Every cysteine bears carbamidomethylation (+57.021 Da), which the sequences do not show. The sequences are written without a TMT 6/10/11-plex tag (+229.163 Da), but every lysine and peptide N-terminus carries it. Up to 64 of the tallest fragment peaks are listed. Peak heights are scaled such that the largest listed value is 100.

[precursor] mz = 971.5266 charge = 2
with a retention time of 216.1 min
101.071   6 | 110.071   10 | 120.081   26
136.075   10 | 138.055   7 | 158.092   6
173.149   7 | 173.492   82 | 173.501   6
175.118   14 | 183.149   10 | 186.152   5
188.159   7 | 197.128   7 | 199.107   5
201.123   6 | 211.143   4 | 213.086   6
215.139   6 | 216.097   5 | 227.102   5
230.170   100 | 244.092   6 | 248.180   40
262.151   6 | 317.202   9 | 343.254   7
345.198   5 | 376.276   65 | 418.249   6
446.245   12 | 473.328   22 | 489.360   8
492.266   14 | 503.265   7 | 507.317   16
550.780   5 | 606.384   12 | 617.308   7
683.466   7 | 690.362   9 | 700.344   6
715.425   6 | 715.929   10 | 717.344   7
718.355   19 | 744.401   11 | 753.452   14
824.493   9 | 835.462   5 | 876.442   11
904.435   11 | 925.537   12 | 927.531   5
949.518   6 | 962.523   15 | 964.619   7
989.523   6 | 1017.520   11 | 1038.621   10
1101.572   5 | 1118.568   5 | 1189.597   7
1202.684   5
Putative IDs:
1. SEGNTWLTAFVMK | almost certain
Molecular formula: C83[13C]8H142N18[15N]2O24S | Calculated mass: 1941.0436 Da | Error: -2.5 ppm | Intensity explained: 50% | Residues the ladder does not order: none
Peaks accounted for: 120.081 [Imm-F]; 230.170 [whole tag]; 317.202 [b1]; 376.276 [y1]; 418.249 [a2]; 446.245 [b2]; 503.265 [b3]; 507.317 [y2]; 606.384 [y3]; 617.308 [b4]; 690.362 [a5]; 700.344 [b5-H2O]; 718.355 [b5]; 753.452 [y4]; 824.493 [y5]; 876.442 [a6]; 904.435 [b6]; 925.537 [y6]; 962.523 [parent-H2O^2]; 989.523 [a7]; 1017.520 [b7]; 1038.621 [y7]; 1118.568 [b8]; 1189.597 [b9]

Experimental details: Species of origin: Sus scrofa domesticus. Sample conditions: strain: Large White; material: myocardial tissue. enzyme=trypsin. Fragmentation: HCD; instrument: Orbitrap Fusion.